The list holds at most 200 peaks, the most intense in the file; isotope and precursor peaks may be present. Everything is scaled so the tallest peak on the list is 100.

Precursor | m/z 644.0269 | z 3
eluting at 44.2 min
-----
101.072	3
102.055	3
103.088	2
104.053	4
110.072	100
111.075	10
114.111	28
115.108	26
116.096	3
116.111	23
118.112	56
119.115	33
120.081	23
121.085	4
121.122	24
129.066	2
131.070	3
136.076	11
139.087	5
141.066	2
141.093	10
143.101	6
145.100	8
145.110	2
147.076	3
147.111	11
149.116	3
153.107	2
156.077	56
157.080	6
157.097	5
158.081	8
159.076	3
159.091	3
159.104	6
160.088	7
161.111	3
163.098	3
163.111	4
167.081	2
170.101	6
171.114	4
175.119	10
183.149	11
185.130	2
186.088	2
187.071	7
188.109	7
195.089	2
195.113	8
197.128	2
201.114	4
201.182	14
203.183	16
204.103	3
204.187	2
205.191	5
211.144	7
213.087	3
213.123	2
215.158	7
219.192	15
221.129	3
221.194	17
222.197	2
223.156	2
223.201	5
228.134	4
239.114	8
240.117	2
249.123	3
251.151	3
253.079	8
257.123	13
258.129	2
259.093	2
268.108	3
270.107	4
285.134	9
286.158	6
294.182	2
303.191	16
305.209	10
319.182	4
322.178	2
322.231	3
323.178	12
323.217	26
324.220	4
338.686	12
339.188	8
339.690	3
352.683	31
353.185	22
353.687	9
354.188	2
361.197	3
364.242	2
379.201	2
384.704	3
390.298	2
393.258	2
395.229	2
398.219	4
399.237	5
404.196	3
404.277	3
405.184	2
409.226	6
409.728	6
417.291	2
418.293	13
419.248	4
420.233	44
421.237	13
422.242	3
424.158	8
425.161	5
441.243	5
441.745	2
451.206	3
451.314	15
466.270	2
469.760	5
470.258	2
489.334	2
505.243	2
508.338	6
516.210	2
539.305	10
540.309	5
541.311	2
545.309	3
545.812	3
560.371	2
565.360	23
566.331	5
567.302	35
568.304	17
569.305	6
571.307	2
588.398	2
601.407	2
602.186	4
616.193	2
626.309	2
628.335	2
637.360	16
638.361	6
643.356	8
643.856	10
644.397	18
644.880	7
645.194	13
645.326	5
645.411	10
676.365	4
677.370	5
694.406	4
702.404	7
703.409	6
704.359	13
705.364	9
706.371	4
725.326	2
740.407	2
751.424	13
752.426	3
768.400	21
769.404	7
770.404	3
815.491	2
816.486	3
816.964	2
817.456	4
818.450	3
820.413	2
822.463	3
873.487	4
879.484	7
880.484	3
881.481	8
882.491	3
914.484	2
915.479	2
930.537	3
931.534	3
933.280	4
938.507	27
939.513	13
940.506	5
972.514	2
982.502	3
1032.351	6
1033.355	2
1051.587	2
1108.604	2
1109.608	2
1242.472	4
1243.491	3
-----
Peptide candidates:
1. (+304.21)-NFAMLGIGAGEGGK(+304.21) | 0.99
Mass error: -0.8 ppm | Matched intensity: 26% | Cleavages seen: 13 of 13 | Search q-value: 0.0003 | Protein's organism: Penaeus vannamei | Measured neutral mass: 1929.059 Da | Order not shown by the fragments: none
Explained peaks:
118.112	reporter ion
119.115	reporter ion
114.111	reporter ion
938.507	b6
115.108	reporter ion
121.122	reporter ion
565.360	y3
116.111	reporter ion
768.400	b4
637.360	b3
451.314	y1
939.513	b6 iso1
751.424	y5
881.481	b5
879.484	y7
769.404	b4 iso1
638.361	b3 iso1
508.338	y2
566.331	b2
677.370	y4-NH3
104.053	imm M
419.248	b1
694.406	y4
822.463	y6
752.426	y5 iso1
880.484	y7 iso1
882.491	b5 iso1
102.055	imm E
770.404	b4 iso2
1051.587	b7
1108.604	b8
740.407	a4
1109.608	b8 iso1

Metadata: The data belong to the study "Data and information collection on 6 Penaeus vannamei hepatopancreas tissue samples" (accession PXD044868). The sample comes from Penaeus vannamei. Sample details: material: hepatopancreas; treatment: white spot syndrome virus infection; time: 12 h post infection. For digestion, trypsin was used. MS used: Q Exactive HF.